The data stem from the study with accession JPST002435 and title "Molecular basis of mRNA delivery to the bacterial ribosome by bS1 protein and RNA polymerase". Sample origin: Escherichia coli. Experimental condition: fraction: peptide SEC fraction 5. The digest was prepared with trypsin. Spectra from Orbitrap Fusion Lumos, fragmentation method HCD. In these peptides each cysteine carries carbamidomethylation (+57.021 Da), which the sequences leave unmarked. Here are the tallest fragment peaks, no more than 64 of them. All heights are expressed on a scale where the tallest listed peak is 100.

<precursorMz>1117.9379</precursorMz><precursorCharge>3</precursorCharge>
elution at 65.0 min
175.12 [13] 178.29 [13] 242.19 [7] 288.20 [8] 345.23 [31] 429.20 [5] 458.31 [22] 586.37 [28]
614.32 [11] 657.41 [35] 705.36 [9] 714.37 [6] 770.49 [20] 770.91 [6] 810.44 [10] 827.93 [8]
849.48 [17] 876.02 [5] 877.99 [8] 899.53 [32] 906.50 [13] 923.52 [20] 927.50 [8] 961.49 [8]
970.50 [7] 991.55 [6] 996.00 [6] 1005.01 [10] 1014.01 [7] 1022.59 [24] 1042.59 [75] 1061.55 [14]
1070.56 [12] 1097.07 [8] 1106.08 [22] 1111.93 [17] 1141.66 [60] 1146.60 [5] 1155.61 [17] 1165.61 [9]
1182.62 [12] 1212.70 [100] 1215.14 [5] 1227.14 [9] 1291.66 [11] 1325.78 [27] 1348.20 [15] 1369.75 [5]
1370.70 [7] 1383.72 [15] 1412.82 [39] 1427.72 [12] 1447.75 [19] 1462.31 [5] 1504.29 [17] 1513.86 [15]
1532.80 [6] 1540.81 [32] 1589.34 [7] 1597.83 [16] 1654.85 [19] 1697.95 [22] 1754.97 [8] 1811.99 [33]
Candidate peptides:
1) AELDGKPVIVCSTGIGGPSTSIAVE(+14.02)ELAQLGIR, probability 0.90
PTMs: methylation on E25
Mass error: +4.9 ppm
Intensity explained: 96%
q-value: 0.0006
Source protein: Uridine phosphorylase (udp, P12758)
Position in protein: 55-87
Measured neutral mass: 3350.792 Da
Ion assignments: y1+ (175.12), y2+ (288.20), y3+ (345.23), y4+ (458.31), y5+ (586.37), y6+ (657.41), y7+ (770.49), y8+ (899.53), y9+ (1042.59), y10+ (1141.66), y11+ (1212.70), y12+ (1325.78), y13+ (1412.82), y14+ (1513.86), y16+ (1697.95), y16++ (849.48), y17+ (1754.97), y17++ (877.99), y18+ (1811.99), y18++ (906.50), y20++ (991.55), y23++ (1165.61), y24++ (1215.14), y27++ (1369.75), y29++ (1462.31), b4+ (429.20), b6+ (614.32), b8+ (810.44), b9+ (923.52), b10+ (1022.59), b11+ (1182.62), b13+ (1370.70), b14+ (1427.72), b14++ (714.37), b15+ (1540.81), b15++ (770.91), b16+ (1597.83), b17+ (1654.85), b17++ (827.93), b20++ (970.50), b21++ (1014.01), b22++ (1070.56), b23++ (1106.08), b24++ (1155.61), b25++ (1227.14), b26++ (1291.66), b27++ (1348.20), b28++ (1383.72), b29++ (1447.75), b30++ (1504.29), b31++ (1532.80), b32++ (1589.34), b14-H2O++ (705.36), b20-H2O++ (961.49), b21-H2O++ (1005.01), b22-H2O++ (1061.55), b23-H2O++ (1097.07), b24-H2O++ (1146.60), precursor-H2O+++ (1111.93)